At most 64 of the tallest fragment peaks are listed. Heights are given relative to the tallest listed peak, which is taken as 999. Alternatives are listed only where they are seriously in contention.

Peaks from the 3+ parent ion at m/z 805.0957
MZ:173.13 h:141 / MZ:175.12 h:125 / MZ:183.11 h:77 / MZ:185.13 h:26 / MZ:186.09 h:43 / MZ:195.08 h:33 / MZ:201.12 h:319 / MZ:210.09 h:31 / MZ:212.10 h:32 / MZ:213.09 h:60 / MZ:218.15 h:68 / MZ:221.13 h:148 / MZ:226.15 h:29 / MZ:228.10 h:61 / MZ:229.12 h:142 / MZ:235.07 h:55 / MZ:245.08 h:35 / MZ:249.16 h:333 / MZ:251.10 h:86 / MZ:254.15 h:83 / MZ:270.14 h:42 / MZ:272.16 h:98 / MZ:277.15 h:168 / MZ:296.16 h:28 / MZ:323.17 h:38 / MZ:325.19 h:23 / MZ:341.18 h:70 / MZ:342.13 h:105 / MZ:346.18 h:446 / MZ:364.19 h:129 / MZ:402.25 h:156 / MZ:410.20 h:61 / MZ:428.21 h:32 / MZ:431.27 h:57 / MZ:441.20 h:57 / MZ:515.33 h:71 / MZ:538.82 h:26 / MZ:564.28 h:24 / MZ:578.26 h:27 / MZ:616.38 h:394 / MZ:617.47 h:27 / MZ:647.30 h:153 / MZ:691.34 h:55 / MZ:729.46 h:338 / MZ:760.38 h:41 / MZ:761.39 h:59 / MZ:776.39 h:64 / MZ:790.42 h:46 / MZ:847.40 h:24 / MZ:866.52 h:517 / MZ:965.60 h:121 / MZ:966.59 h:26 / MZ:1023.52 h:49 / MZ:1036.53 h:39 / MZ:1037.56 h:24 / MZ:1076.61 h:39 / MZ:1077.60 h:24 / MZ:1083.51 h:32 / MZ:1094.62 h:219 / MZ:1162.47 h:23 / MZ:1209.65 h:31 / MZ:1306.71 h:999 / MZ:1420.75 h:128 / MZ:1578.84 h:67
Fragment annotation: 1306.71 [y12]; 866.52 [y8]; 346.18 [b3-H2O]; 616.38 [y6]; 729.46 [y7]; 249.16 [a2]; 201.12 [internal SI]; 1094.62 [y10]; 277.15 [b2]; 402.25 [y4]; 229.12 [internal EV]; 173.13 [internal SI-CO]; 364.19 [b3]; 1420.75 [y13]; 175.12 [y1]; 965.60 [y9]; 342.13 [internal PDE]; 272.16 [internal SIA]; 251.10 [internal YS]; 254.15 [internal SIA-H2O]; 183.11 [internal SI-H2O]; 515.33 [y5]; 1578.84 [y15]; 213.09 [internal PD]; 441.20 [internal PDEV]; 691.34 [internal PDEVHL]; 186.09 [internal AN]; 1076.61 [y10-H2O]; 245.08 [internal DE]; 212.10 [internal NP]; 1209.65 [y11]; 578.26 [internal PDEVH]; 185.13 [internal IA]; 538.82 [y10-H2O^2]; 1077.60 [y10-NH3]
Match: LYSIASSLSANPDEVHLTIGAVR, confident
Calculated monoisotopic mass: 2412.2649 Da; Share of listed intensity explained: 80%; Cleavages seen: 14 of 22; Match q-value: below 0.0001; Protein match: assimilatory sulfite reductase (NADPH) (BG04_31, A0A0B6AJV0); Residues: 390-412; Precursor neutral mass: 2412.265 Da; Residues the ladder does not order: L1-Y2, I4-L8, S9-A10, G20-V22

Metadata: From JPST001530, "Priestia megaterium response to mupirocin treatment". This one is from Priestia megaterium NBRC 15308 = ATCC 14581. Experimental condition: strain: NBRC 15308 (ATCC 14581). Proteolysis was carried out with trypsin. Measured on Q Exactive.